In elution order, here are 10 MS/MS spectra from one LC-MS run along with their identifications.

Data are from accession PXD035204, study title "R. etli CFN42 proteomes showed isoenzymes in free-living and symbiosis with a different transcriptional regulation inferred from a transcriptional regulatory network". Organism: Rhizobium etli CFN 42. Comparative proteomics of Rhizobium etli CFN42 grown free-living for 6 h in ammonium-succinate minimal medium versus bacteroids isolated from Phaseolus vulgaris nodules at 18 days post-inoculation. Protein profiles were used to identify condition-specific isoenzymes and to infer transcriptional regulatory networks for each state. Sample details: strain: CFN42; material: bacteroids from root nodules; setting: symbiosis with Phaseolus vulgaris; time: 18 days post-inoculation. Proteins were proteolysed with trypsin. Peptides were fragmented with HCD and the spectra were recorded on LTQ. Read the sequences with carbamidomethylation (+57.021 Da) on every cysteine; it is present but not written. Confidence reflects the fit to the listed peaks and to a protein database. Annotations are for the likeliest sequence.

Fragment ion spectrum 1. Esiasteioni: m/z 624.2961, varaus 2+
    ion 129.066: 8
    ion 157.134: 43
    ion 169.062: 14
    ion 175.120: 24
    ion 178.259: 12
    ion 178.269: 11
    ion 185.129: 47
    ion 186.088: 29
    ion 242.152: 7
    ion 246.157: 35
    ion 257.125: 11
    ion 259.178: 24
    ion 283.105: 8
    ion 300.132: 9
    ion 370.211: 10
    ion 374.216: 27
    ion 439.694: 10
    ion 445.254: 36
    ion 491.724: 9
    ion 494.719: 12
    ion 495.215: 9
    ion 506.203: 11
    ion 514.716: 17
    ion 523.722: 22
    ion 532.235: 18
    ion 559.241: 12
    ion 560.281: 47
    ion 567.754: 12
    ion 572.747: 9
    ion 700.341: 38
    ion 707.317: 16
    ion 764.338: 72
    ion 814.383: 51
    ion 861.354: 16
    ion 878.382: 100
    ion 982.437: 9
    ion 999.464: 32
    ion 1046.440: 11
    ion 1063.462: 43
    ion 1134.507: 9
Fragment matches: y1 +R at 175.120 | y2 +A at 246.157 | y3 +Q at 374.216 | y4 +A at 445.254 | y5 +D at 560.281 | y6 +M(ox) at 707.317 | y7 +G at 764.338 | y8 +N at 878.382 | y8^2 at 439.694 | y10 +GQ at 1063.462 | y10^2 at 532.235 | y11 +A at 1134.507 | y11^2 at 567.754 | b2 +LA at 185.129 | b3 +G at 242.152 | b4 +Q at 370.211 | y7-64 at 700.341 | y8-64 at 814.383 | y8-17 at 861.354 | y9-18^2 at 494.719 | y9-17^2 at 495.215 | y10-64 at 999.464 | y10-17 at 1046.440 | y10-17^2 at 523.722 | y11-17^2 at 559.241 | a2 at 157.134 | internal AG at 129.066 | internal GQ at 186.088 | internal AGQ at 257.125 | internal GQN at 300.132
Likeliest peptide: LAGQNGM(ox)DAQAR (confident)
PTMs: oxidation on M7
Chemical formula: C48H82N18O19S
Precursor mass error: +4.2 ppm
Order taken from the database: none

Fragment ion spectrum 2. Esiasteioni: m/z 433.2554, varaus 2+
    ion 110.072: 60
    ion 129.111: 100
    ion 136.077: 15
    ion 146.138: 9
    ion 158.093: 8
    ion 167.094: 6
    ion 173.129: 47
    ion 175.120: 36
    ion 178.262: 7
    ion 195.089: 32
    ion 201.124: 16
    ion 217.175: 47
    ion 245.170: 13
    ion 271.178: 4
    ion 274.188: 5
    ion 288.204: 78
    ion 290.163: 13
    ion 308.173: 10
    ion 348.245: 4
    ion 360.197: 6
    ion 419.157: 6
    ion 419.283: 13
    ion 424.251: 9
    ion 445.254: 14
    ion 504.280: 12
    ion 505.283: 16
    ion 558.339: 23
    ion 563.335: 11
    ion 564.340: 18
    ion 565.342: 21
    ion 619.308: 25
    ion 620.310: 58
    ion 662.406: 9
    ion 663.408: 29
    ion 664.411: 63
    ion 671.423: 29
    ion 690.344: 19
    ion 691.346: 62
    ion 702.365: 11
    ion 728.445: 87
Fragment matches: y1 +R at 175.120 | y4 +AAQ at 445.254 | y5 +L at 558.339 | y6 +L at 671.423 | y7 +G at 728.445 | b2 +HG at 195.089 | b3 +L at 308.173 | b6 +LAA at 563.335 | y1-17 at 158.093 | b3-18 at 290.163 | a2 at 167.094 | precursor-18^2 at 424.251 | imm H at 110.072
Likeliest peptide: HGLLAAQR (confident)
PTMs: none
Chemical formula: C37H64N14O10
Precursor mass error: +3.8 ppm
Order taken from the database: none

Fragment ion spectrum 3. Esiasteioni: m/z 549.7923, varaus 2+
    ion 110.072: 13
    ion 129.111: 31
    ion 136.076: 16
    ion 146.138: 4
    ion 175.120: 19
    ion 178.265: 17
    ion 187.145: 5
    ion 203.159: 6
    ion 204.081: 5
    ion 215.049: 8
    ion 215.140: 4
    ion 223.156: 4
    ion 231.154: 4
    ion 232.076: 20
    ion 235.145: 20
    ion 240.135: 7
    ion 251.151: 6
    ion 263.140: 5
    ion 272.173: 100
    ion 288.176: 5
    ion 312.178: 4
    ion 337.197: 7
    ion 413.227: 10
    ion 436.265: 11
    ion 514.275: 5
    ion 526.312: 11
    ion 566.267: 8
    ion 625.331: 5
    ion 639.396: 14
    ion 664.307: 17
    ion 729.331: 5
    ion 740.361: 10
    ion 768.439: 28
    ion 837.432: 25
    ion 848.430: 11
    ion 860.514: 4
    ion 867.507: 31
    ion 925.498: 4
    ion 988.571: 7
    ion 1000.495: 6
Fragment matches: y1 +R at 175.120 | y2 +H at 312.178 | y3 +T at 413.227 | y4 +L at 526.312 | y5 +L at 639.396 | y6 +E at 768.439 | y7 +V at 867.507 | y8^2 +C at 514.275 | b2 +AC at 232.076 | a2 at 204.081 | imm H at 110.072
Likeliest peptide: ACVELLTHR (confident)
PTMs: only the fixed ones
Chemical formula: C46H79N15O14S
Precursor mass error: +4.4 ppm
Order taken from the database: none

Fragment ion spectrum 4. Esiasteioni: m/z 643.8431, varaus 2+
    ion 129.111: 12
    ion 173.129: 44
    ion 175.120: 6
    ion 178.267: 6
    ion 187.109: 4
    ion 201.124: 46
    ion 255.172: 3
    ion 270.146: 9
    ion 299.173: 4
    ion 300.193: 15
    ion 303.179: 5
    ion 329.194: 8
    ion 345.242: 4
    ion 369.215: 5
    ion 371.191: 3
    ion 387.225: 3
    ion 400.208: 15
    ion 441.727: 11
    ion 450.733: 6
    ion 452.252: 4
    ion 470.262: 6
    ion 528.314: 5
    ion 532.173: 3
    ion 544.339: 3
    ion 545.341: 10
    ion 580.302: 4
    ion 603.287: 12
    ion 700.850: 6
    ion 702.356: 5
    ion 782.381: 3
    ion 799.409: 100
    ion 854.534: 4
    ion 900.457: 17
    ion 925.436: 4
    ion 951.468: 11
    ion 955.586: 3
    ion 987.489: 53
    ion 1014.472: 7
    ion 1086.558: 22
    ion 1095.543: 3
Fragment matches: y1 +R at 175.120 | y2 +Q at 303.179 | y5 +GNE at 603.287 | y6 +V at 702.356 | y7 +P at 799.409 | y7^2 at 400.208 | y8 +T at 900.457 | y8^2 at 450.733 | y9 +S at 987.489 | y10 +V at 1086.558 | b2 +SI at 201.124 | b3 +V at 300.193 | b4 +S at 387.225 | y7-17 at 782.381 | y8-18^2 at 441.727 | b4-18 at 369.215 | b5-18 at 470.262 | b11-17 at 1095.543 | a2 at 173.129 | internal VS at 187.109
Likeliest peptide: SIVSTPVGNEQR (confident)
PTMs: none
Chemical formula: C53H91N17O20
Precursor mass error: +7.0 ppm
Order taken from the database: S1-I2, G8-E10

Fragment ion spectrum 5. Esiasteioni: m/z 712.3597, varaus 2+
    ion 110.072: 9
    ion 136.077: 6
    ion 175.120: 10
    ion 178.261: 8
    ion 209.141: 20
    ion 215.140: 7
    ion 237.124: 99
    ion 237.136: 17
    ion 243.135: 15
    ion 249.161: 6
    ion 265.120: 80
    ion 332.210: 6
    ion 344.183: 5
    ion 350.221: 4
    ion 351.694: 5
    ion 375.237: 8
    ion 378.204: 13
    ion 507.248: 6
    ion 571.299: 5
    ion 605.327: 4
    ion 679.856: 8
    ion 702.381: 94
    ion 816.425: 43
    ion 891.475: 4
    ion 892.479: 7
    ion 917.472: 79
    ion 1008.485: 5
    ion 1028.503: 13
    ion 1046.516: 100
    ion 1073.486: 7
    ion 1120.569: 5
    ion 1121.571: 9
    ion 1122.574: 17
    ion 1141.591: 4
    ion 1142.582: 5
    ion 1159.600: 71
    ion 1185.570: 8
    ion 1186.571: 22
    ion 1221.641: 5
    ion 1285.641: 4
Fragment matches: y1 +R at 175.120 | y3 +TV at 375.237 | y5 +TE at 605.327 | y6 +P at 702.381 | y6^2 at 351.694 | y7 +N at 816.425 | y8 +T at 917.472 | y9 +E at 1046.516 | y10 +I at 1159.600 | b2 +TY at 265.120 | b3 +I at 378.204 | b4 +E at 507.248 | y9-18 at 1028.503 | y10-18 at 1141.591 | y10-17 at 1142.582 | y10-18^2 at 571.299 | a2 at 237.124 | internal IE-28 at 215.140 | internal IE at 243.135 | internal IET at 344.183 | imm Y at 136.077
Likeliest peptide: TYIETNPTETVR (confident)
PTMs: none
Chemical formula: C61H98N16O23
Precursor mass error: +4.1 ppm
Order taken from the database: T1-Y2, T8-E9, T10-V11

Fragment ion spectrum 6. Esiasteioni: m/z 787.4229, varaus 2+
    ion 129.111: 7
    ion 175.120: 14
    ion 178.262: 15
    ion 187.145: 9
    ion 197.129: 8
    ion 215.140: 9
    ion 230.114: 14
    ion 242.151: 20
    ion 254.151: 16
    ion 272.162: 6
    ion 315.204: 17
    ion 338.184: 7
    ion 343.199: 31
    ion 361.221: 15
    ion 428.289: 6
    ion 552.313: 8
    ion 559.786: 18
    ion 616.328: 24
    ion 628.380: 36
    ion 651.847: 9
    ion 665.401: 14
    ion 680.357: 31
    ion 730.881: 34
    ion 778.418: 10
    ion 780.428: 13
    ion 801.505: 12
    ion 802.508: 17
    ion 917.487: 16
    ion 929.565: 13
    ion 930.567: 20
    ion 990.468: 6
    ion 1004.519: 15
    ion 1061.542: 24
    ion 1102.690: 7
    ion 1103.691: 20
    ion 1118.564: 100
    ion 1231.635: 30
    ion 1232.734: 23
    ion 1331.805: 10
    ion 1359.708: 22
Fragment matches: y1 +R at 175.120 | y2 +Y at 338.184 | y4 +TI at 552.313 | y5 +L at 665.401 | y6 +D at 780.428 | y7 +H at 917.487 | y8 +S at 1004.519 | y9 +G at 1061.542 | y10 +G at 1118.564 | y10^2 at 559.786 | y11^2 +L at 616.328 | y12^2 +A at 651.847 | y13 +G at 1359.708 | y13^2 at 680.357 | y14^2 +T at 730.881 | b2 +IT at 215.140 | b3 +G at 272.162 | b4 +A at 343.199 | b2-18 at 197.129 | b3-18 at 254.151 | a2 at 187.145 | a4 at 315.204 | precursor-18^2 at 778.418 | internal TGA at 230.114 | internal GAL at 242.151
Likeliest peptide: ITGALGGSHDLTIYR (confident)
PTMs: none
Chemical formula: C69H112N20O22
Precursor mass error: +3.3 ppm
Order taken from the database: T12-I13

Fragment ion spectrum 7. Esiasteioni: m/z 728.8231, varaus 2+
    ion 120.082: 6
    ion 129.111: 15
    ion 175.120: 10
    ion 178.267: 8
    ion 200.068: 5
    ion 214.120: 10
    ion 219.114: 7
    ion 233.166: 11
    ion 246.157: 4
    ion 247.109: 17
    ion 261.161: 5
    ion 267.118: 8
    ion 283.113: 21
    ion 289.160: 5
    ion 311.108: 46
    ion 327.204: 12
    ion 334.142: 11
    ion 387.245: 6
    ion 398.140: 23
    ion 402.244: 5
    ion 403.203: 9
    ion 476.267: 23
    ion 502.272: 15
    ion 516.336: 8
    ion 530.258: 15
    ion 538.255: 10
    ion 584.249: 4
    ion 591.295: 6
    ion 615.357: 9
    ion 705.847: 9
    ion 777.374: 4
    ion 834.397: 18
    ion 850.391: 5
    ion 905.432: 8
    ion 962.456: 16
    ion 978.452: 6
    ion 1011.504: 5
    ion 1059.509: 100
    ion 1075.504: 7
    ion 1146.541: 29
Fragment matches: y1 +R at 175.120 | y4 +GIM at 476.267 | y5 +D at 591.295 | y6 +W at 777.374 | y7 +G at 834.397 | y8 +A at 905.432 | y9 +G at 962.456 | y10 +P at 1059.509 | y10^2 at 530.258 | y11 +S at 1146.541 | b2 +M(ox)Y at 311.108 | b3 +S at 398.140 | b2-64 at 247.109 | b3-64 at 334.142 | a2 at 283.113 | internal PGAGWD at 584.249
Likeliest peptide: M(ox)YSPGAGWDGIMR (confident)
PTMs: oxidation on M1
Chemical formula: C63H93N17O19S2
Precursor mass error: +2.8 ppm
Order taken from the database: M1-Y2, G10-M12

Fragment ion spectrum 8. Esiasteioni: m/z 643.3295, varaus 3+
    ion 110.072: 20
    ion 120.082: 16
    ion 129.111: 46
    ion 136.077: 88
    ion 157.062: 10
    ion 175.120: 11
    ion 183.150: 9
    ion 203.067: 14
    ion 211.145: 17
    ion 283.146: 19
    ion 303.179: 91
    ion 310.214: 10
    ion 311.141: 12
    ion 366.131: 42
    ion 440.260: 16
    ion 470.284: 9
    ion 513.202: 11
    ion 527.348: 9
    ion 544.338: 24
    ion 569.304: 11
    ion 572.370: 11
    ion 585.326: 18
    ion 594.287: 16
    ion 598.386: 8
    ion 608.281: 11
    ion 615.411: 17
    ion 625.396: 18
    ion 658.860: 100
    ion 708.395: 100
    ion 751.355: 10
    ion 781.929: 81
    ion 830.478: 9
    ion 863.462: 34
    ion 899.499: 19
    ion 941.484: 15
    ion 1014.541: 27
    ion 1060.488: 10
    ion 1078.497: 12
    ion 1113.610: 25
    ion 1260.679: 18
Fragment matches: y1 +R at 175.120 | y2 +Q at 303.179 | y8 at 899.499 | y10^2 +NR at 585.326 | y11^2 +F at 658.860 | y12^2 +V at 708.395 | y13^2 +F at 781.929 | y14^2 +Y at 863.462 | b2 +SD at 203.067 | b3 +Y at 366.131 | b4 +F at 513.202 | internal PL-28 at 183.150 | internal PL at 211.145 | internal YF-28 at 283.146 | internal YF at 311.141 | imm F at 120.082 | imm Y at 136.077
Likeliest peptide: SDYFVFNRPLSALDQR (confident)
PTMs: none
Chemical formula: C87H130N24O26
Precursor mass error: +4.1 ppm
Order taken from the database: S1-D2, N7-R8, P9-D14

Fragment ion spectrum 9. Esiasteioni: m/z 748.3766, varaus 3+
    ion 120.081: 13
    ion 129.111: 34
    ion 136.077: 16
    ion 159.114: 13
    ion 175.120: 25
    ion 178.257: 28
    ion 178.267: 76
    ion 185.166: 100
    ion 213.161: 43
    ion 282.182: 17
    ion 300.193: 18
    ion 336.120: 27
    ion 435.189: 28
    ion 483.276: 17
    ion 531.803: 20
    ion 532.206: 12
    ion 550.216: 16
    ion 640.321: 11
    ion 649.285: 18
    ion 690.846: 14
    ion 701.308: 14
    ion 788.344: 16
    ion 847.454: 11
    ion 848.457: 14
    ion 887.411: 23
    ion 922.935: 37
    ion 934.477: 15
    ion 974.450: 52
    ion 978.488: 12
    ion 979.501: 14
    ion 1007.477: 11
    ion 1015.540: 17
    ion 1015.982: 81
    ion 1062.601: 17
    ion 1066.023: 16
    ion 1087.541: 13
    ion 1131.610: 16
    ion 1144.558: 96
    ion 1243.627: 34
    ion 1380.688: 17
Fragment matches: y1 +R at 175.120 | y5 at 640.321 | y8 +GNY at 974.450 | y9 +I at 1087.541 | y10 +G at 1144.558 | y11 +V at 1243.627 | y12 +H at 1380.688 | y12^2 at 690.846 | y16^2 at 922.935 | y18^2 +SV at 1015.982 | b2 +IV at 213.161 | b3 +S at 300.193 | y18-17^2 at 1007.477 | b3-18 at 282.182 | a2 at 185.166 | imm F at 120.081 | imm Y at 136.077
Likeliest peptide: IVSVGMFEHVGIGNYGNFFR (confident)
PTMs: none
Chemical formula: C104H151N27O27S
Precursor mass error: +3.8 ppm
Order taken from the database: I1-V2, G5-E8, G13-Y15, G16-F19

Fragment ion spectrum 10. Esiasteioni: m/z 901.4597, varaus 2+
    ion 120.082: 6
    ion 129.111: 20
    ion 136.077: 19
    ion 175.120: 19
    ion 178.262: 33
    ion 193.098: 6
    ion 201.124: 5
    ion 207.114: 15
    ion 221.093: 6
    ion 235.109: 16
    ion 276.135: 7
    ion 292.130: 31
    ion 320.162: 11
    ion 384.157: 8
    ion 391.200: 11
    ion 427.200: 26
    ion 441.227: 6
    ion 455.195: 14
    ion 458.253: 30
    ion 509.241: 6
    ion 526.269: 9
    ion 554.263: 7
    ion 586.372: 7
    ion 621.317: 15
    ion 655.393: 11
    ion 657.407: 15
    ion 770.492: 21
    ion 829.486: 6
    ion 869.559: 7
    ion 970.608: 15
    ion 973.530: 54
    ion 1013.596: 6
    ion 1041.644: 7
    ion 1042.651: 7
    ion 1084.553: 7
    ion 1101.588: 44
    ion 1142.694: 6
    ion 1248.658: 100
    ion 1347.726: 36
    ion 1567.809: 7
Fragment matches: y1 +R at 175.120 | y3 +PW at 458.253 | y4 +Y at 621.317 | y8 at 973.530 | y9 +Q at 1101.588 | y10 +F at 1248.658 | y11 +V at 1347.726 | y13 +GY at 1567.809 | b2 +AY at 235.109 | b3 +G at 292.130 | b4 +Y at 455.195 | b5 +V at 554.263 | y3-17 at 441.227 | y9-17 at 1084.553 | a2 at 207.114 | a4 at 427.200 | a5 at 526.269 | internal YG-28 at 193.098 | internal YG at 221.093 | internal FQ at 276.135 | internal GYV at 320.162 | internal YGY at 384.157 | imm F at 120.082 | imm Y at 136.077
Likeliest peptide: AYGYVFQAPALYPWR (confident)
PTMs: none
Chemical formula: C90H120N20O20
Precursor mass error: +3.4 ppm
Order taken from the database: A1-Y2, A8-L11, P13-W14